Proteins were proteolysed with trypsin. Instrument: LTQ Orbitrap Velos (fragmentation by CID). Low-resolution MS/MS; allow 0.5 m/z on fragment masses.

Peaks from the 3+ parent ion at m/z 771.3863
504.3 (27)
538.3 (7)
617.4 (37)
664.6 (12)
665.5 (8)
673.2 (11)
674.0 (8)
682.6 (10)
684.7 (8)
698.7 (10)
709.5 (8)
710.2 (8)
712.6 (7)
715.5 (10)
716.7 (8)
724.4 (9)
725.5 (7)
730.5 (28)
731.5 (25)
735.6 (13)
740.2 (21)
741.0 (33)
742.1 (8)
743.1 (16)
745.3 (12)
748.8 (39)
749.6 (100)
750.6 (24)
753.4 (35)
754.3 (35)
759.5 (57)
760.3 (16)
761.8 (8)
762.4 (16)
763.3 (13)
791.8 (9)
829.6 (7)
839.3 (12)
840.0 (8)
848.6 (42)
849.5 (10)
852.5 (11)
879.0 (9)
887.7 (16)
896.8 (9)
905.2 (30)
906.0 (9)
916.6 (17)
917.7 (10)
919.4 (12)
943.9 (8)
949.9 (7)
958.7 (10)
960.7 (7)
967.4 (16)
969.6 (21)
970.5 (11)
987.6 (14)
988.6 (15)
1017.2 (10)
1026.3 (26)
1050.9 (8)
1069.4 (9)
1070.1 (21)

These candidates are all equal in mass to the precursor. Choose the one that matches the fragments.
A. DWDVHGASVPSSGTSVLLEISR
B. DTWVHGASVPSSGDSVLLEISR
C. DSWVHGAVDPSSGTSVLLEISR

Pick C, DSWVHGAVDPSSGTSVLLEISR.

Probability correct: 0.99
Annotated peaks: 848.6 b17^2 | 617.4 y5 | 753.4 b7 | 905.2 b18^2 | 730.5 y6 | 504.3 y4 | 1026.3 b20^2 | 969.6 b19^2 | 916.6 y8 | 967.4 b9 | 852.5 b8 | 917.7 y8 isotope | 1017.2 b20-H2O^2 | 960.7 b19-H2O^2 | 829.6 y7